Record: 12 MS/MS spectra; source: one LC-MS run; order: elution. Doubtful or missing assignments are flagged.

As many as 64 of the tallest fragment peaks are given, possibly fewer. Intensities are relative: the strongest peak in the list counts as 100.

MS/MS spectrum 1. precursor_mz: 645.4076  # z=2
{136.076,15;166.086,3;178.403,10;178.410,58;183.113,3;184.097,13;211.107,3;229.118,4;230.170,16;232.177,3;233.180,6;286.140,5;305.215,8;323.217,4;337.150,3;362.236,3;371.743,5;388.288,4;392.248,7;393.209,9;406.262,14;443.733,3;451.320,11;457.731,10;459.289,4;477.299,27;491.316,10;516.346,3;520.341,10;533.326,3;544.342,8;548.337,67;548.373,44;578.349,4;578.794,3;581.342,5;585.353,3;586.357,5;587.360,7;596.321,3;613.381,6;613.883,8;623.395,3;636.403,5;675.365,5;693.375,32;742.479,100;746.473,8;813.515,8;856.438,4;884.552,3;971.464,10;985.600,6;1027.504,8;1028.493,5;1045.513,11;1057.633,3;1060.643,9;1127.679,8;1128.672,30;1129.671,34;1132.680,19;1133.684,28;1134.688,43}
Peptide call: (tmtpro)-TAAPPPK(tmtpro)
Match confidence: possible, 55%
Peak labels:
ion	m/z
y4+	742.479
b3+	548.337
y2+	548.373
b2+	477.299
b1+	406.262
y1+	451.320
a3+	520.341
y5+	813.515
cleaved tag	305.215
p-H2O++	636.403
y4++	371.743
b2-H2O+	459.289
y6+	884.552

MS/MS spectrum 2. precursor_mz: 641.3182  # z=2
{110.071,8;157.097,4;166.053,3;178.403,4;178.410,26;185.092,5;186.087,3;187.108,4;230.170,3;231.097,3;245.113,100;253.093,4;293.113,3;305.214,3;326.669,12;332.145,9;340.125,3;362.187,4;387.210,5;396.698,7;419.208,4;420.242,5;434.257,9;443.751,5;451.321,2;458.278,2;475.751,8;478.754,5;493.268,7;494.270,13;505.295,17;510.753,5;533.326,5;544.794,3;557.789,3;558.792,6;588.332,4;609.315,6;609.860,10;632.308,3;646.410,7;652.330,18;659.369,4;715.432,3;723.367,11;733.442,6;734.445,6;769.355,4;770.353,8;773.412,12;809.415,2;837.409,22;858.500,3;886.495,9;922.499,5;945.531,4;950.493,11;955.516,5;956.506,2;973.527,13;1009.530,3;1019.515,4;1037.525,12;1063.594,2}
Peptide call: (tmtpro)-EAM(ox)ANLSPE
Match confidence: probable, 90%
Protein match: Non-lysosomal glucosylceramidase (GBA2, Q9HCG7)
Location: 919-927
Order not fixed by the main ion series: P8-E9
Peak labels:
ion	m/z
y2+	245.113
b5+	837.409
b3+	652.330
b2+	505.295
b7-CH4SO+	973.527
b5-CH4SO+	773.412
b7+	1037.525
b4+	723.367
b6+	950.493
y3+	332.145
b1+	434.257
b6-CH4SO+	886.495
a6+	922.499
internal SP	185.092
b3-CH4SO+	588.332
b4-CH4SO+	659.369
internal SP-CO	157.097
b7-H2O+	1019.515
a7+	1009.530
internal AN	186.087
cleaved tag	305.214
p-H2O++	632.308
a5+	809.415

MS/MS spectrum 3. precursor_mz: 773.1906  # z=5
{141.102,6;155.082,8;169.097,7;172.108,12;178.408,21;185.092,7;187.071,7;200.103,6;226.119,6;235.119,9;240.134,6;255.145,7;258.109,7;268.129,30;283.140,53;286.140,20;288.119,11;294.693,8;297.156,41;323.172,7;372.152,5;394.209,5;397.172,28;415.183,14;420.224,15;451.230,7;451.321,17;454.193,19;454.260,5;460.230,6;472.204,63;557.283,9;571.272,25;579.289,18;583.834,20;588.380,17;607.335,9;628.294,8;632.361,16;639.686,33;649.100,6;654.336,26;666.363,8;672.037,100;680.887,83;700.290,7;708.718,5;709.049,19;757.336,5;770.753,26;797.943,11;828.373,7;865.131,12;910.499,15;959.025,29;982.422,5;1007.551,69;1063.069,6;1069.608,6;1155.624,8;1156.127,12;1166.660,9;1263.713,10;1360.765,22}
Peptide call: (ac)-AATEGVGEAAQGGEPGQPAQPPPQPHPPPPQQQHK(tmtpro)
Match confidence: confident, 99%
Protein match: Protein farnesyltransferase/geranylgeranyltransferase type-1 subunit alpha (FNTA, P49354)
Location: 2-36
Order not fixed by the main ion series: A1-A2, A10-Q17, P18-Q20, P23-Q24, P25-H26, P30-Q33
Peak labels:
ion	m/z
y15+++	672.037
y9++	680.887
y15++	1007.551
b5+	472.204
internal PGQ	283.140
internal QPA	297.156
y14+++	639.686
b3-H2O+	268.129
y14++	959.025
b4-H2O+	397.172
internal PPPQPH	654.336
y18+++	770.753
b6+	571.272
y9+	1360.765
b3+	286.140
y7++	583.834
b5-H2O+	454.193
internal PPQQQ	579.289
y1+	451.321
y2+	588.380
y8++	632.361
y13++	910.499
internal QPPP	420.224
b4+	415.183
internal AQ-CO	172.108
y18++ isotope	1156.127
y11++	797.943
internal TEG	288.119
y8+	1263.713
internal PH	235.119
y7+	1166.660
internal PPQPH	557.283
y13+++	607.335
internal PG	155.082
y2++	294.693
b7+	628.294
y18++	1155.624
b2+	185.092
internal PA	169.097
internal QPP	323.172
internal GEA	258.109
internal EG	187.071
internal PPQQ	451.230
b9+	828.373
y16-NH3++	1063.069
internal PA-CO	141.102
y6+	1069.608
internal AQ	200.103
internal PQPH	460.230
internal QP	226.119
internal PAQP	394.209
internal QGGE	372.152
b8+	757.336
y9+++	454.260

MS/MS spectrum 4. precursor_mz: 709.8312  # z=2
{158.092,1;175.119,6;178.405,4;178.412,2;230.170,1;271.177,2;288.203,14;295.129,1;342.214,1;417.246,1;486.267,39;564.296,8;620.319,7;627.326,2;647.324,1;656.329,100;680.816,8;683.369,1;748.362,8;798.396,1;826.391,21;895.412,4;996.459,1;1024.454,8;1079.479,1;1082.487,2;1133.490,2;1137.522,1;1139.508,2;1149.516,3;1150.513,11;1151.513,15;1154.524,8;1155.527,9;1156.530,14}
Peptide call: no confident match

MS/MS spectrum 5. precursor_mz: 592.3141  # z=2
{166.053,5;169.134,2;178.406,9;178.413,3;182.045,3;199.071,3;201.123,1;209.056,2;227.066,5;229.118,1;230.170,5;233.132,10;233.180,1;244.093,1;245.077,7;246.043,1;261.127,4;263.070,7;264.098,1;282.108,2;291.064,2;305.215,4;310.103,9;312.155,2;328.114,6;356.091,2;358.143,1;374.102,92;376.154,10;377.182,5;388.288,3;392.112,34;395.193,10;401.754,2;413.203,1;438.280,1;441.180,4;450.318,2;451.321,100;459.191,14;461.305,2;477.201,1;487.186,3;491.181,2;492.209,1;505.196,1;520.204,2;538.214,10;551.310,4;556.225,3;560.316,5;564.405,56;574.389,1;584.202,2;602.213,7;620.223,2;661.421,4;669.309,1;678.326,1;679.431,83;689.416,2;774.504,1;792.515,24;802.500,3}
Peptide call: no reliable match

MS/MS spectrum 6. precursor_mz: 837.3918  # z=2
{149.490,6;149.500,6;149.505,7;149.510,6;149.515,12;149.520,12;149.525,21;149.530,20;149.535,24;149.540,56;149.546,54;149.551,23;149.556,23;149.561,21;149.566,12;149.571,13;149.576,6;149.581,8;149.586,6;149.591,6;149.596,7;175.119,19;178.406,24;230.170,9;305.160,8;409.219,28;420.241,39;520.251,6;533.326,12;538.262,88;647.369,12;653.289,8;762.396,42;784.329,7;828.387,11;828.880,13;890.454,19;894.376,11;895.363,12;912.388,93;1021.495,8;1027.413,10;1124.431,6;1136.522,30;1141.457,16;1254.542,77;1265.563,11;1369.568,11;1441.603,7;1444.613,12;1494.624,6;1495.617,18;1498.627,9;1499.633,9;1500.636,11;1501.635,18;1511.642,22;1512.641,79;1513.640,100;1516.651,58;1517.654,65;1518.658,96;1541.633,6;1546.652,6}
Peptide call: (tmtpro)-DINDQMDESFR
Match confidence: confident, 99%
Protein match: Pleckstrin homology-like domain family B member 2 (PHLDB2, Q86SQ0)
Location: 610-620
Order not fixed by the main ion series: S9-F10
Peak labels:
ion	m/z
y7+	912.388
y4+	538.262
y10+	1254.542
b4+	762.396
b1+	420.241
b7+	1136.522
y3+	409.219
y1+	175.119
b5+	890.454
y9+	1141.457
p-NH3++	828.880
b2+	533.326
b3+	647.369
y7-NH3+	895.363
p-H2O++	828.387
b8+	1265.563
y7-H2O+	894.376
y8+	1027.413
y2-NH3+	305.160
b6+	1021.495
y5+	653.289
y6+	784.329
y4-H2O+	520.251
y9-NH3+	1124.431

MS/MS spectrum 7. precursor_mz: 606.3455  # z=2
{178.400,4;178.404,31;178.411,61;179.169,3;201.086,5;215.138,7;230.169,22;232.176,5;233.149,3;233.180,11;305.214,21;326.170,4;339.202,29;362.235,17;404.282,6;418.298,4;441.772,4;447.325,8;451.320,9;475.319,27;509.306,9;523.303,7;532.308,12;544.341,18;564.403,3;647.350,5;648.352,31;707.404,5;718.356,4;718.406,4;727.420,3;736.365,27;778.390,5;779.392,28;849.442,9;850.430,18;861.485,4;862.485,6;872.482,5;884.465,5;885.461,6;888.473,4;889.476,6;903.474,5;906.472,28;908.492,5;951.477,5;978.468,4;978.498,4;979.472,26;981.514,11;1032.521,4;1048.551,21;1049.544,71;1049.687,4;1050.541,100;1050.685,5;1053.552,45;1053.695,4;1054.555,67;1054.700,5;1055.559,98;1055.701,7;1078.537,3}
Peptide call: unidentified

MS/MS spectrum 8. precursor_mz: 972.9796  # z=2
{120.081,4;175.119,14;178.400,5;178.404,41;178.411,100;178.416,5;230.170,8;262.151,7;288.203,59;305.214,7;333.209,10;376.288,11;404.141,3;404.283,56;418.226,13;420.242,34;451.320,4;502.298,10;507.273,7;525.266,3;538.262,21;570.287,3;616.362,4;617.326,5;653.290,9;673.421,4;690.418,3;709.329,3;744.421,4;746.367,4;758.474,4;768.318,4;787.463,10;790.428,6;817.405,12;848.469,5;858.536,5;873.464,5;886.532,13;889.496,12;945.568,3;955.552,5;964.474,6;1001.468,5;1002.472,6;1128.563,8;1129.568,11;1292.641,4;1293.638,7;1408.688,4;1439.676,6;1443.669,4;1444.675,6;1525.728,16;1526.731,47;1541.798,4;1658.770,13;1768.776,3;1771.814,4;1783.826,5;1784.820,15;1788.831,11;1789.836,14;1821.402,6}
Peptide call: no peptide assigned

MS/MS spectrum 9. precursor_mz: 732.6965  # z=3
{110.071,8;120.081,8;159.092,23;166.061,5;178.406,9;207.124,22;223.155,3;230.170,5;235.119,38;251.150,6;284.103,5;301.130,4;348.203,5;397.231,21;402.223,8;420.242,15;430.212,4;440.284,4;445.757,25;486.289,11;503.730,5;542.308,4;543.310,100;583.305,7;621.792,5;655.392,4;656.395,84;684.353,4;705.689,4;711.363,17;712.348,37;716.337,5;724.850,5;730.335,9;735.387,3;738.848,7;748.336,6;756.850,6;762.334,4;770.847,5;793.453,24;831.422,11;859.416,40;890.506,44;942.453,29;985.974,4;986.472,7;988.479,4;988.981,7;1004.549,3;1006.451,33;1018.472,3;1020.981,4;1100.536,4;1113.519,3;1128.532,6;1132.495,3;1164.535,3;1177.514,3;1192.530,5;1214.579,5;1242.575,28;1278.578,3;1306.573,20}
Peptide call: no reliable match

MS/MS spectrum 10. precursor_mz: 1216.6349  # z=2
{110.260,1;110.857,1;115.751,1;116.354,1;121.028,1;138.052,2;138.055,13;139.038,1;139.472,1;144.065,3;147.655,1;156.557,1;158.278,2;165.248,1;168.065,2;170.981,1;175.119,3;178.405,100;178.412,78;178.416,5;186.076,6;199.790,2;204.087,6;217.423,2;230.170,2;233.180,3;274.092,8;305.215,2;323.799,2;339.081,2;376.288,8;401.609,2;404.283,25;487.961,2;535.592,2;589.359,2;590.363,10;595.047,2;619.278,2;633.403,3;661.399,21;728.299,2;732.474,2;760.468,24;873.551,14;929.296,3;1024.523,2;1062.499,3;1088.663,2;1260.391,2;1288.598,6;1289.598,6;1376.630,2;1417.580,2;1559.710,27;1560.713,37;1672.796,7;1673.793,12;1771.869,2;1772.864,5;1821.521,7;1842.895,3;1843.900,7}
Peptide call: (tmtpro)-VWAVLPSSPEAC(cam)GAASLQER
Match confidence: probable, 90%
Protein match: Iron-sulfur cluster assembly factor IBA57, mitochondrial (IBA57, Q5T440)
Location: 159-178
Order not fixed by the main ion series: P6-S8, P9-E10, A11-E19
Peak labels:
ion	m/z
y15+ isotope	1560.713
y15+	1559.710
b1+	404.283
b4+	760.468
b3+	661.399
b5+	873.551
y16+ isotope	1673.793
b2+	590.363
a1+	376.288
y16+	1672.796
y12+ isotope	1289.598
y12+	1288.598
y17+ isotope	1772.864
y10+	1062.499
y1+	175.119
y18+	1842.895
a3+	633.403
a4+	732.474
y17+	1771.869
cleaved tag	305.215

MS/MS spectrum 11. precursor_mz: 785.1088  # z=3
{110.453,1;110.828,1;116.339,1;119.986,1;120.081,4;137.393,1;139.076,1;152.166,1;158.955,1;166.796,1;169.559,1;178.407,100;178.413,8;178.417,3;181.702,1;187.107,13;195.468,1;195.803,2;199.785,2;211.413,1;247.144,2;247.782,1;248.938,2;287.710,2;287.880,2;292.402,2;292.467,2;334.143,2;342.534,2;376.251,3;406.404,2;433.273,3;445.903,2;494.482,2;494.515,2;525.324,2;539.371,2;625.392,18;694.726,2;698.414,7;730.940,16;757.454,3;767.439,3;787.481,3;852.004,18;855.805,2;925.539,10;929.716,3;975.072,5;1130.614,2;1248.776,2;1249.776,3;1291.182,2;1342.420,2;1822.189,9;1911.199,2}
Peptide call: unassigned

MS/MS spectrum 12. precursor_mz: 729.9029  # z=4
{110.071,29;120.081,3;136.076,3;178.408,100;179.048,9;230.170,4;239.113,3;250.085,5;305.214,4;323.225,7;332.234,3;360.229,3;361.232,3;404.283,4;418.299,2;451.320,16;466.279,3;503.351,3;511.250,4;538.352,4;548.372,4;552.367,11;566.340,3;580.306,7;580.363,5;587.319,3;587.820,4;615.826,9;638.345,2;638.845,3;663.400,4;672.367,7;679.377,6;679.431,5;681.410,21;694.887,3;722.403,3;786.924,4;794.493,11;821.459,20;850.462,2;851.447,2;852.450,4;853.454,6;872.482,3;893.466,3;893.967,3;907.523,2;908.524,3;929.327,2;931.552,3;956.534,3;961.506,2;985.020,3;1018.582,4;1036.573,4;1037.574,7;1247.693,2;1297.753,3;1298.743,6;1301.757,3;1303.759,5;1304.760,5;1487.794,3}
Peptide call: unassigned

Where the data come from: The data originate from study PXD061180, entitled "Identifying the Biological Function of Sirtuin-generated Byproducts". The sample analysed here came from Homo sapiens. The digestion used trypsin. Fragmentation: HCD; instrument: Orbitrap Fusion Lumos.